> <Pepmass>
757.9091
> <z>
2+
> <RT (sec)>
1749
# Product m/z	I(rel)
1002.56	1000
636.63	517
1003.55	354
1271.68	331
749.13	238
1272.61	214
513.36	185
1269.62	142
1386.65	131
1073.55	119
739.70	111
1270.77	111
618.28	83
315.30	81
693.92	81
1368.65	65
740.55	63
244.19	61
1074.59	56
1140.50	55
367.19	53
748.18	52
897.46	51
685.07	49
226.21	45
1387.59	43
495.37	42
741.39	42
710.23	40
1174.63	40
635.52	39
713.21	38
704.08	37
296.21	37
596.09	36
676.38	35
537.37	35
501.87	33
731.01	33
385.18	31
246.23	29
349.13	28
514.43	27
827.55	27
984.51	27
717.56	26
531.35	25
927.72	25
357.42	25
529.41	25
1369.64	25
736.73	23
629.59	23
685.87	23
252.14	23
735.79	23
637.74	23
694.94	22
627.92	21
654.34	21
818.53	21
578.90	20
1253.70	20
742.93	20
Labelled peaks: 246.23 y2+, 531.35 y5+, 618.28 y6+, 818.53 y8+, 1002.56 y10+, 501.87 y10++, 1073.55 y11+, 537.37 y11++, 1174.63 y12+, 1271.68 y13+, 636.63 y13++, 1386.65 y14+, 693.92 y14++, 244.19 b2+, 897.46 b9+, 1140.50 b12+, 1269.62 b13+, 1253.70 y13-H2O+, 226.21 b2-H2O+, 495.37 b5-H2O+, 513.36 b5+ or y5-H2O+, 749.13 precursor-H2O++, 1003.55 y10+ M+1, 1074.59 y11+ M+1, 1270.77 b13+ M+1, 1272.61 y13+ M+1, 1387.59 y14+ M+1
Interpretation: KDPTAPSTVSGVEVK
Probability: 0.99
Runners-up: none in contention
Modified residues: none | Chemical formula: C65H111N17O24 | Monoisotopic mass: 1513.7988 Da | Cleavages seen: 10 of 14 | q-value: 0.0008 | From protein: Uncharacterized protein (A0A8W8NR62) | Residues: 446-460 | Species: Magallana gigas | Observed mass: 1513.804 Da

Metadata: Origin (species): Magallana gigas. The sample: material: gill mitochondria. Cleaved with trypsin. Spectra were acquired by CID fragmentation. MS2 resolution: low (0.5 m/z tolerance).